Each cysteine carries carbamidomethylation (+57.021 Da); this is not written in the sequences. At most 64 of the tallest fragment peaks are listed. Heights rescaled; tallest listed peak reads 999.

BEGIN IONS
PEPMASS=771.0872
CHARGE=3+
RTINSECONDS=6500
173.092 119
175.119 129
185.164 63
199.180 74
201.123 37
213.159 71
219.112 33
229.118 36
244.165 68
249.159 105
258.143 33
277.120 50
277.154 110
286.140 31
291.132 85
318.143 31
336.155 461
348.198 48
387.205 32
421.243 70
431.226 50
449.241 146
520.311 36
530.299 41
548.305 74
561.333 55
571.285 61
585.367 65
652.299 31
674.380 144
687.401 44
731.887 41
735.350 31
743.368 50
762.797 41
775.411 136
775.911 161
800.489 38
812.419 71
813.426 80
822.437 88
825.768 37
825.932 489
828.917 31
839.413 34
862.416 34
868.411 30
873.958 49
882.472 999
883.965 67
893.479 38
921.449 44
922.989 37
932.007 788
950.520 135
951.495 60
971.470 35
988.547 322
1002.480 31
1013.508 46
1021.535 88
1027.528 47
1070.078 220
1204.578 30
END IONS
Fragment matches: b_2 173.092, y_1 175.119, int(LV-CO) 185.164, int(LV) 213.159, int(AF) 219.112, int(YL-CO) 249.159, int(YL) 277.154, b_3-H2O 318.143, b_3 336.155, a_4 421.243, b_4-H2O 431.226, b_4 449.241, a_5 520.311, b_5-H2O 530.299, b_5 548.305, y_5 561.333, y_13^2 674.380, y_14^2 731.887, y_15^2 775.411, y_15^2+i 775.911, y_7 822.437, y_16^2 825.932, y_17-NH3^2 873.958, y_17^2 882.472, y_8 893.479, y_18-H2O^2 922.989, y_18^2 932.007, y_9 950.520, y_19^2 988.547, y_10 1021.535, y_20^2 1070.078
Possible identities:
#1 TAYLVITSDRGLAGAFNSSVLR [99%]
Mods: none
Chemical formula: C102H167N29O32
Mass error: +2.8 ppm
Explained intensity: 78%
From protein: ATP synthase gamma chain (atpG, A0ABN3ZGM3)
Taxon: Bacillus atrophaeus

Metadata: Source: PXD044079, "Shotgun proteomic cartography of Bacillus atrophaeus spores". Species of origin: Bacillus atrophaeus ATCC 9372. Conditions of this sample: strain: ATCC 9372; material: spores; extract: SDS-PAGE single band, trypsin digest. Proteolysis: trypsin. Measurements were performed with Q Exactive HF as the instrument.